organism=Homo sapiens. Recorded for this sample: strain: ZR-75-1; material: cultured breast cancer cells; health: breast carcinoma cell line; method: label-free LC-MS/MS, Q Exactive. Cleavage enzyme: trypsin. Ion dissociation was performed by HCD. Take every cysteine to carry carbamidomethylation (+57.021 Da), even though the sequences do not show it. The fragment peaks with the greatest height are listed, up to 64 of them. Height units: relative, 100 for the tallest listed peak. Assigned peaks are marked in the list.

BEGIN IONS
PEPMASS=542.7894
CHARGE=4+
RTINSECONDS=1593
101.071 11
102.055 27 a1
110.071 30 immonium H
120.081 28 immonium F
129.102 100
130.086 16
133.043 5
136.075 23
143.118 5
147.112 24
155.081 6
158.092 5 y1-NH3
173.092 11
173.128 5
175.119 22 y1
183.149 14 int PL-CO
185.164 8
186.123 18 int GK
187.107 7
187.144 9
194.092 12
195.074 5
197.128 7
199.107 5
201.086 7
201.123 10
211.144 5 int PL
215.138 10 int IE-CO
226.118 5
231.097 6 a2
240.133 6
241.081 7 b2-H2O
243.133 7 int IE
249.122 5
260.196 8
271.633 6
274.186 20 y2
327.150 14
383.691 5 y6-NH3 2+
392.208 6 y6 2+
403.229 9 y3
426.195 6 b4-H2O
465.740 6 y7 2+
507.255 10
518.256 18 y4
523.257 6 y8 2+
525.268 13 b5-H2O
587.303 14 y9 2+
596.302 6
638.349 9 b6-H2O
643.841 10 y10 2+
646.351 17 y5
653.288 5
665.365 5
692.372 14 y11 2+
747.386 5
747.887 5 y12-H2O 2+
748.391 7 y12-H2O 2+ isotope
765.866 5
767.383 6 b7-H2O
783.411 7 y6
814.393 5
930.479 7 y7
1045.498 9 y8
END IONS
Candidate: EEGKVIEPLKDFHKDEVR, confident
PTMs: none
Theoretical neutral mass: 2167.1273 Da
Bond coverage: 11 of 17
From protein: GMP synthase [glutamine-hydrolyzing] (GMPS, P49915)
Location: 403-420
Organism: Homo sapiens
Precursor neutral mass: 2167.128 Da